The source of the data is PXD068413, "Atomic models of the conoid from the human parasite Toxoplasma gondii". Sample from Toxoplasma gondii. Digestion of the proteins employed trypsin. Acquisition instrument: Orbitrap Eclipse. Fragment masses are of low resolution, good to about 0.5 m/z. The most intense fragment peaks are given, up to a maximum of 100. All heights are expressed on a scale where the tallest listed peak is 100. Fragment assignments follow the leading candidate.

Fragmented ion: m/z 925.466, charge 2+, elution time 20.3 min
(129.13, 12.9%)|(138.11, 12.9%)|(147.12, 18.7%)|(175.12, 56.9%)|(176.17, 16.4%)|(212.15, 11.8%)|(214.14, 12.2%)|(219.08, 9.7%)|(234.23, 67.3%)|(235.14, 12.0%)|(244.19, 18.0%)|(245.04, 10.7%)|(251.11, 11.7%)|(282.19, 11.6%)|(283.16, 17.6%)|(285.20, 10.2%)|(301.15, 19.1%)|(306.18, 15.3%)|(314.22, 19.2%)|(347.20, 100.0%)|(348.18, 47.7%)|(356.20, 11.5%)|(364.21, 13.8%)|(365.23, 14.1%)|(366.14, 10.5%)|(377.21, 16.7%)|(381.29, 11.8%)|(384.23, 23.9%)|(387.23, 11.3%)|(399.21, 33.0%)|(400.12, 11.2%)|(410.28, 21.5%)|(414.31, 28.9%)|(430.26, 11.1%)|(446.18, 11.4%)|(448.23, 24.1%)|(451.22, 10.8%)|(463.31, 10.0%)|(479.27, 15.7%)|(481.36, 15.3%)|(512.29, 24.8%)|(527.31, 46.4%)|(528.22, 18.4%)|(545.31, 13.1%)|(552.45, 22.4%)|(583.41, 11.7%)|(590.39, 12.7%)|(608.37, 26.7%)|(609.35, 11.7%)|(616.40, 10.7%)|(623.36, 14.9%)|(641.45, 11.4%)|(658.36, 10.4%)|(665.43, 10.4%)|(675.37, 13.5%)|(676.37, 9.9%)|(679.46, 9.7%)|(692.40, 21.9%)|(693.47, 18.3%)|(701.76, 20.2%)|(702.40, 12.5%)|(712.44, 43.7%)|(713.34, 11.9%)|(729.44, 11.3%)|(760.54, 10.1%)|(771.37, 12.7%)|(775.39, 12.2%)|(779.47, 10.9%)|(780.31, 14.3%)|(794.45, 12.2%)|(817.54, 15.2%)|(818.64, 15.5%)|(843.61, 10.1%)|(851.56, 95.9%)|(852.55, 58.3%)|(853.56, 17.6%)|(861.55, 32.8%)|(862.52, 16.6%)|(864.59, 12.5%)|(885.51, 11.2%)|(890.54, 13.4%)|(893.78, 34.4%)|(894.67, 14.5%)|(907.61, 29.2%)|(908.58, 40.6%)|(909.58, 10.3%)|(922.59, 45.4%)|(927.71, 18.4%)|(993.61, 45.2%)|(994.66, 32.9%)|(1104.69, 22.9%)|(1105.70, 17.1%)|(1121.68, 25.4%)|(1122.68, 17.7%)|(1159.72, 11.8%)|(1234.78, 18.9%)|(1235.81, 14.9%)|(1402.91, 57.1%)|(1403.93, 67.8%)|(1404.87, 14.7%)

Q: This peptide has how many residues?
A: The peptide has 20 residues.

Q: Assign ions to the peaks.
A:
ion	m/z
y1	147.12
y2	244.19
y3	381.29
y9	851.56
y10	922.59
y11	993.61
y12	1121.68
y13	1234.78
y15	1402.91
b4	301.15
b5	448.23
b6	545.31
b7	616.40
b8	729.44
y7-H2O	679.46
b3-H2O	212.15
b4-H2O	283.16
b5-H2O	430.26
b6-H2O	527.31
b6-H2O isotope	528.22
y9 isotope	852.55
y11 isotope	994.66
y12 isotope	1122.68
y13 isotope	1235.81

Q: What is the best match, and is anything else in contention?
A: AASAM(ox)PALQAAPGSAASHPK (prob. 0.99)

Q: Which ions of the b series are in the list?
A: b4, b5, b6, b7 and b8.

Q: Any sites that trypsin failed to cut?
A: None were missed.

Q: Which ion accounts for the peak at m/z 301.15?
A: The annotation at m/z 301.15 is b4, which stands for the first 4 residues (AASA), charge 1+.

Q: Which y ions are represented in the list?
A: y1, y2, y3, y9, y10, y11, y12, y13 and y15.